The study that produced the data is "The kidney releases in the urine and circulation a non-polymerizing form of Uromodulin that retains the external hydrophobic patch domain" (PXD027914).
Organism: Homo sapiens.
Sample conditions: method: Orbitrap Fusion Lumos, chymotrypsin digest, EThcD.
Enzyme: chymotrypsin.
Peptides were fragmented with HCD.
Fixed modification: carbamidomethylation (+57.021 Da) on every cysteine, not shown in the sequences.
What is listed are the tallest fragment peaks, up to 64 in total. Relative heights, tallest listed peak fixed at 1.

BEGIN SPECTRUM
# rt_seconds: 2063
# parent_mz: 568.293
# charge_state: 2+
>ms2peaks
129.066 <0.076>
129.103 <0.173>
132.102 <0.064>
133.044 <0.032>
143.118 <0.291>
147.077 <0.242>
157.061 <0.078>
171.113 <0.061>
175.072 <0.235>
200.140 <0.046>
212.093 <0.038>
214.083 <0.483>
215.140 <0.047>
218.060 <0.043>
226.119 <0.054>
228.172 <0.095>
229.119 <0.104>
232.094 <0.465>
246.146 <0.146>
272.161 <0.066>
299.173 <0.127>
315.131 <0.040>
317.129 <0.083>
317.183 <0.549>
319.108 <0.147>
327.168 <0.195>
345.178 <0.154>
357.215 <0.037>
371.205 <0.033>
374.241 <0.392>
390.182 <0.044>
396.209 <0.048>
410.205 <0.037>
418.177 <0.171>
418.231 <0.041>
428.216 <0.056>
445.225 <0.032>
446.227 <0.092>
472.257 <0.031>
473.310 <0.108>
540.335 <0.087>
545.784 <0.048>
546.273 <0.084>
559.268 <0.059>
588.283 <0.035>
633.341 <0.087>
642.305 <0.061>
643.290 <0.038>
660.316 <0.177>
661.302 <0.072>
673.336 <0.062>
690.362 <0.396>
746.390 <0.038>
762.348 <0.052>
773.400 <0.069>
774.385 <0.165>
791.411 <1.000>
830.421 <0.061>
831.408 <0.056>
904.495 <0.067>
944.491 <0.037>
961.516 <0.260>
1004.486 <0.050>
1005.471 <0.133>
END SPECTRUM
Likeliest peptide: SSGITGCVKNL
Estimated probability: 99%
PTMs: only the fixed ones
Elemental formula: C46H82N14O17S
Calculated mass: 1134.5703 Da
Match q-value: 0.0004
Protein: Basement membrane-specific heparan sulfate proteoglycan core protein (HSPG2, P98160)
Species: Homo sapiens
Order not shown by the fragments: none
Identified fragments: 132.102 y1, 133.044 Imm-C(cam), 143.118 int. GI-CO, 147.077 a2, 157.061 b2-H2O, 171.113 int. GI, 175.072 b2, 214.083 b3-H2O, 215.140 int. IT, 218.060 int. GC, 228.172 int. VK, 229.119 y2-NH3, 232.094 b3, 246.146 y2, 272.161 int. GIT, 317.129 int. GCV, 317.183 a4, 319.108 int. TGC, 327.168 b4-H2O, 345.178 b4, 357.215 y3-NH3, 374.241 y3, 396.209 y7^2, 418.177 int. TGCV, 418.231 a5, 428.216 b5-H2O, 445.225 int. GCVK, 446.227 b5, 472.257 y9-H2O^2, 473.310 y4, 633.341 y5, 673.336 y6-NH3, 690.362 y6, 762.348 b8, 773.400 y7-H2O, 774.385 y7-NH3, 791.411 y7, 904.495 y8, 944.491 y9-NH3, 961.516 y9, 1004.486 b10